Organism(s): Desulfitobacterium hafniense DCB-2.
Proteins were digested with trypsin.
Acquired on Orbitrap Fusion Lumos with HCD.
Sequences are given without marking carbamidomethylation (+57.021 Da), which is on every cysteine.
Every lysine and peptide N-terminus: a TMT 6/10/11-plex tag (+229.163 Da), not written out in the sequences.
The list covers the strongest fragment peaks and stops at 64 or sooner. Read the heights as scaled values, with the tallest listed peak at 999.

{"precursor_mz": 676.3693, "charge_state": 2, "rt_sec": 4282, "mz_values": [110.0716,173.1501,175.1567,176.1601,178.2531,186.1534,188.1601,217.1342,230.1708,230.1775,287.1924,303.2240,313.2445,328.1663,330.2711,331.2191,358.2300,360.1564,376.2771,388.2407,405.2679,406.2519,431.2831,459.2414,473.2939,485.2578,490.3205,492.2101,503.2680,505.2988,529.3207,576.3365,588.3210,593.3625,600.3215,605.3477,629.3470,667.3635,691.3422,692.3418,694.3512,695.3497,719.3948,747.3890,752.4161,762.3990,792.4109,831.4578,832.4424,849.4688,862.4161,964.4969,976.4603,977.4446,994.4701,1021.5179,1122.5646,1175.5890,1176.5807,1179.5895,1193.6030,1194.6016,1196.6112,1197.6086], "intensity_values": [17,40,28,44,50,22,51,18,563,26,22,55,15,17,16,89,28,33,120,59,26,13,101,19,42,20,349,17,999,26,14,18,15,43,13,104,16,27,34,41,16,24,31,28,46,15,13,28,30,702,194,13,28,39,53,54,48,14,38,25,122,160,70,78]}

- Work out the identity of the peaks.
  376.2771 y_1
490.3205 y_2
605.3477 y_3
752.4161 y_4
849.4688 y_5
964.4969 y_6
1021.5179 y_7
331.2191 b_1
388.2407 b_2
503.2680 b_3
600.3215 b_4
747.3890 b_5
862.4161 b_6
976.4603 b_7
473.2939 y_2-NH3
588.3210 y_3-NH3
831.4578 y_5-H2O
832.4424 y_5-NH3
485.2578 b_3-H2O
303.2240 a_1
719.3948 a_5
667.3635 precursor-H2O++
360.1564 int(DPF)
230.1708 tag ion

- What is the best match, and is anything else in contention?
  TGDPFDNK
P(correct): 99%